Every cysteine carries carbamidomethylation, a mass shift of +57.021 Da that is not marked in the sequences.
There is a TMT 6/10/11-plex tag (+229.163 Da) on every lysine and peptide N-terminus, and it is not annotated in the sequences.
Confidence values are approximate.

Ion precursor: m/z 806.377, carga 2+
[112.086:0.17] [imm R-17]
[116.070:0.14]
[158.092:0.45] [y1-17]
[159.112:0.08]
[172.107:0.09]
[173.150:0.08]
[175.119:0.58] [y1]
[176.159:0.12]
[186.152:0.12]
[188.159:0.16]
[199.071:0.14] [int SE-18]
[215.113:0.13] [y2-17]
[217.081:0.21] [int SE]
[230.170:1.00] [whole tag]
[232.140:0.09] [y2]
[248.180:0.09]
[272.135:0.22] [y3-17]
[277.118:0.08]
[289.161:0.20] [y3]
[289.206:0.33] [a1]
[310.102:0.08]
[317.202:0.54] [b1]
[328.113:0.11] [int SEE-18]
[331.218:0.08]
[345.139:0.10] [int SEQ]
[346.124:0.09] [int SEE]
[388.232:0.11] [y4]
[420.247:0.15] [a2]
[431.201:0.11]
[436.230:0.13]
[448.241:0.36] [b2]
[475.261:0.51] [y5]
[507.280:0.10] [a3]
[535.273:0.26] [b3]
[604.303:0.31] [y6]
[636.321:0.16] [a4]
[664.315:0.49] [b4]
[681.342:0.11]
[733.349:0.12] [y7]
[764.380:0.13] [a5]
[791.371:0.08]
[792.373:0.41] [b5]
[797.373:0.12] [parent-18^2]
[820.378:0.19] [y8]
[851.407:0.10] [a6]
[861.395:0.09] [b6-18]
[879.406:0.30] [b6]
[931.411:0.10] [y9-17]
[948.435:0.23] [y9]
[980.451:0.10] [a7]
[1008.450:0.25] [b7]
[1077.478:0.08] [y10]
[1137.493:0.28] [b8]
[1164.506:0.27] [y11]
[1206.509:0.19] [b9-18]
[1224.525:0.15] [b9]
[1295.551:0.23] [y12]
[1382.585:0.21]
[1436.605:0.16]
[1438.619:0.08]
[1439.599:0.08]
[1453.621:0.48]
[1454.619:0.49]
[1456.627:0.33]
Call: SMSEQSEESVGGR 99%
Modifications: only the fixed ones; Formula: C60[13C]4H107N18[15N]O27S; Theoretical neutral mass: 1610.7409 Da; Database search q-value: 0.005; Protein match: LIM domain and actin-binding protein 1 (LIMA1, Q9UHB6); Protein's organism: Homo sapiens; Peptide ends: one end was not made by the enzyme

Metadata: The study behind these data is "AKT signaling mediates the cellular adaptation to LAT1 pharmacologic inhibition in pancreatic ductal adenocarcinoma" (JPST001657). The sample comes from Homo sapiens. Peptides were produced with trypsin as the protease. Spectra were acquired on Q Exactive.